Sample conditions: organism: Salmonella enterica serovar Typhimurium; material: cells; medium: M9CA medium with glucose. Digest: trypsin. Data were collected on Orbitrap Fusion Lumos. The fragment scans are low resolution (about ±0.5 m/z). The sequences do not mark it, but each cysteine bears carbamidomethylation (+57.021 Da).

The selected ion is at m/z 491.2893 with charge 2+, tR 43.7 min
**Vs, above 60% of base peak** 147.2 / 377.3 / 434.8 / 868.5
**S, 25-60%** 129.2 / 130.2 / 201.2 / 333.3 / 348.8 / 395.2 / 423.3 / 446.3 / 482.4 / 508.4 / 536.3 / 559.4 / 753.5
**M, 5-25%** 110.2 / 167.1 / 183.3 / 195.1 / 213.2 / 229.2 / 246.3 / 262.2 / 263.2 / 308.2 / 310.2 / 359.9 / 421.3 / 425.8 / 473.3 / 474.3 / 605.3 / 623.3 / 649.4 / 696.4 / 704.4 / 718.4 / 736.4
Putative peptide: IDGHLISVK (prob. 99%)
Calculated monoisotopic mass: 980.5655 Da; Mass error: -1.5 ppm; Explained intensity: 78%; Cleavages seen: 8 of 8; Order not shown by the fragments: none
Marked peaks: 110.2 Imm-H; 129.2 y1-H2O; 130.2 y1-NH3; 147.2 y1; 201.2 a2; 229.2 b2; 246.3 y2; 333.3 y3; 348.8 y6++; 377.3 y7++; 423.3 b4; 425.8 y8-H2O++; 434.8 y8++; 446.3 y4; 482.4 precursor-H2O++; 508.4 a5; 536.3 b5; 559.4 y5; 649.4 b6; 696.4 y6; 718.4 b7-H2O; 736.4 b7; 753.5 y7; 868.5 y8